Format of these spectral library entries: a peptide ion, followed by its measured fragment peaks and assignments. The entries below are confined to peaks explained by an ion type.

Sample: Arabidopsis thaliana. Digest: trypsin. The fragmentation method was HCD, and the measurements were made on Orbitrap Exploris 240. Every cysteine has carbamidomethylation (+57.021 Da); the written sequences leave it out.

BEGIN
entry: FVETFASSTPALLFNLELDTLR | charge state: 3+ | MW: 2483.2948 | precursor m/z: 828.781
|ProductMz|abundance|annotation|
|---:|---:|---:|
|120.081|100|Imm-F|
|141.103|8|int PA-CO|
|169.098|17|int PA|
|175.119|19|y1|
|200.141|7|int NL-CO|
|219.150|44|a2|
|228.137|6|int NL|
|247.145|24|b2|
|249.124|4|int TF|
|262.120|8|int FN|
|282.182|12|int PAL|
|375.203|6|int LFN|
|376.187|8|b3|
|389.254|21|y3|
|395.266|4|int PALL|
|459.224|8|b4-H2O|
|477.235|10|b4|
|504.277|11|y4|
|606.291|7|b5-H2O|
|617.368|27|y5|
|624.310|5|b5|
|728.392|5|y6-H2O|
|746.408|50|y6|
|749.418|4|y13-NH3²⁺|
|757.934|5|y13²⁺|
|758.441|7|y13²⁺ isotope|
|782.379|5|b7|
|851.407|4|b8-H2O|
|859.495|28|y7|
|952.451|13|b9-H2O|
|956.518|10|y8-NH3|
|973.538|40|y8|
|1102.573|4|y9-H2O|
|1103.563|11|y9-NH3|
|1120.600|55|y9|
|1138.548|6|b11|
|1216.653|5|y10-NH3|
|1233.679|18|y10|
|1346.766|7|y11|
|1347.766|8|y11 isotope|
|1514.841|14|y13|
END
Est. probability: 99%

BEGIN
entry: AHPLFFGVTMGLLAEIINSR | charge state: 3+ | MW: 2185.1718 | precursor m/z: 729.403
|ProductMz|abundance|annotation|
|---:|---:|---:|
|120.081|100|Imm-F|
|175.120|19|y1|
|201.124|51|int VT|
|209.104|17|b2|
|376.192|13|y3|
|489.278|16|y4|
|579.790|8|b11²⁺|
|602.368|13|y5|
|713.390|7|b6|
|731.411|26|y6|
|770.396|11|b7|
|802.446|51|y7|
|869.474|19|b8|
|915.524|17|y8|
|952.523|8|b9-H2O|
|970.525|9|b9|
|989.569|12|y18²⁺|
|1085.637|16|y10|
|1158.582|18|b11|
|1216.688|6|y11|
|1271.671|11|b12|
END
Est. probability: 99%

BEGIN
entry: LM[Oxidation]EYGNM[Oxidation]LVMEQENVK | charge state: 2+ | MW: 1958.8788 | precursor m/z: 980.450
|ProductMz|abundance|annotation|
|---:|---:|---:|
|129.103|100|y1-H2O|
|130.087|34|y1-NH3|
|136.076|39|Imm-Y|
|147.113|82|y1|
|197.131|26|b2-CH4SO|
|246.184|23|y2|
|261.128|52|b2|
|319.109|19|int GNM[Oxidation]|
|360.227|27|y3|
|390.172|38|b3|
|489.265|33|y4|
|617.327|57|y5|
|746.365|69|y6|
|877.412|83|y7|
|976.474|43|y8|
|1089.571|25|y9|
|1407.668|30|y12|
END
Est. probability: 85%
Other possibilities: LMEYGNM[Oxidation]LVM[Oxidation]EQENVK (prob. 5%); LM[Oxidation]EYGNMLVM[Oxidation]EQENVK (prob. 5%)